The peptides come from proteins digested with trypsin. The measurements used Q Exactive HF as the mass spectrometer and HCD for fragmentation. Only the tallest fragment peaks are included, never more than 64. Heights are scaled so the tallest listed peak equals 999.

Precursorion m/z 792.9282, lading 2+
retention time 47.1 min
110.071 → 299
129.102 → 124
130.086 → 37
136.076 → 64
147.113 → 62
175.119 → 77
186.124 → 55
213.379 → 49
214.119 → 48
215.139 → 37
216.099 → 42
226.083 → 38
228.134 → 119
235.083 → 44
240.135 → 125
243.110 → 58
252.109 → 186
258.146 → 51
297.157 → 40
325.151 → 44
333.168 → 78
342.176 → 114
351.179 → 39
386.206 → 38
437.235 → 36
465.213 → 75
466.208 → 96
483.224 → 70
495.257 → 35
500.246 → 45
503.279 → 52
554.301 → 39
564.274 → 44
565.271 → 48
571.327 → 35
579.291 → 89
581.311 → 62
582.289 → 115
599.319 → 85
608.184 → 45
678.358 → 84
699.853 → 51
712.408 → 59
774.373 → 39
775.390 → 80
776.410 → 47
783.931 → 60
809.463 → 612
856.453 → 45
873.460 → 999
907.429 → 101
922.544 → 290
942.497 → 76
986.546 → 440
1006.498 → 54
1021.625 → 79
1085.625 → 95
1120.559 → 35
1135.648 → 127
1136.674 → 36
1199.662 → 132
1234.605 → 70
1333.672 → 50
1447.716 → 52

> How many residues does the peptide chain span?
14 residues long.

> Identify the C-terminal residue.
The residue is arginine (R).

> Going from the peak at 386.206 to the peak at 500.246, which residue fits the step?
The peaks are 114.040 apart, matching asparagine (N) with residue mass 114.043.

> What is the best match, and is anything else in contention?
GTVQNVIPLNNM(+15.99)LR
Assignment confidence: firm

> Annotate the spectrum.
175.119,y1
186.124,NV-CO internal
214.119,NV internal
228.134,VQ internal
240.135,b3-H2O
243.110,QN internal
258.146,b3
342.176,VQN internal
386.206,b4
437.235,y7++
483.224,b5-NH3
500.246,b5
571.327,a6
581.311,b6-H2O
582.289,b6-NH3
599.319,b6
712.408,b7
776.410,y6
783.931,p-H2O++
809.463,b8
873.460,y7
922.544,b9
986.546,y8
1021.625,y9-CH4SO
1085.625,y9
1199.662,y10